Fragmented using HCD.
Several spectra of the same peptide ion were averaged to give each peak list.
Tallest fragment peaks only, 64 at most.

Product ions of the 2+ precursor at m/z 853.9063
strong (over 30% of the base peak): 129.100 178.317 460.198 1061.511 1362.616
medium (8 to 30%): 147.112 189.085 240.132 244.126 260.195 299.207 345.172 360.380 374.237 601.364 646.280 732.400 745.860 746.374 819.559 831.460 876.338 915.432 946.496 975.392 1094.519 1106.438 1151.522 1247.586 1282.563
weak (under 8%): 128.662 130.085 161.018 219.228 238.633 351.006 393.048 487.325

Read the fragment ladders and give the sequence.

Given a precursor m/z of 853.9063 and a charge of 2+, the neutral mass equals 1705.798 Da.

y ions: C-terminus first, starting mass water plus a proton (19.018):
y1 147.112: +128.094 = K
y2 260.195: +113.083 = L/I
y3 374.237: +114.042 = N
y4 487.325: +113.088 = L/I
y5 601.364: +114.039 = N
y6 732.400: +131.036 = M
y7 831.460: +99.060 = V
y8 946.496: +115.036 = D
y9 1061.511: +115.015 = D
y10 1247.586: +186.075 = W
y11 1362.616: +115.030 = D
Gap between the last y ion and the whole peptide (MH+): 344.19 = a gap, not read here

b series read N-terminus first; origin at a proton (1.007):
b(n) 345.172: +344.165 = a gap, not read here
b(n) 460.198: +115.026 = D
b(n) 646.280: +186.082 = W
b(n) 876.338: +230.058 = possibly D + D
b(n) 975.392: +99.054 = V
b(n) 1106.438: +131.046 = M

The steps fix {344.165}DWDDVMNLNLK, where a mass stands for residues that they leave open. Any L could be I.

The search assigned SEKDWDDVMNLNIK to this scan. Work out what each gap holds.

The gap of 344.165 is SEK, calculated 344.170.
The whole peptide comes to 1705.798 Da, against 1705.798 measured.

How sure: 99%
Matched peaks: y1-H2O at 129.100; b4 at 460.198; y11 at 1362.616; y9 at 1061.511; y10 at 1247.586; y3 at 374.237; y12 2+ at 745.860; y6 at 732.400; y8 at 946.496; y5 at 601.364; y2 at 260.195; a2 at 189.085; y12 2+ isotope at 746.374; b3 at 345.172; y1 at 147.112; b8 at 975.392; b9 at 1106.438; b5 at 646.280; int. KD at 244.126; b7 at 876.338; y7 at 831.460; y4 at 487.325; y1-NH3 at 130.085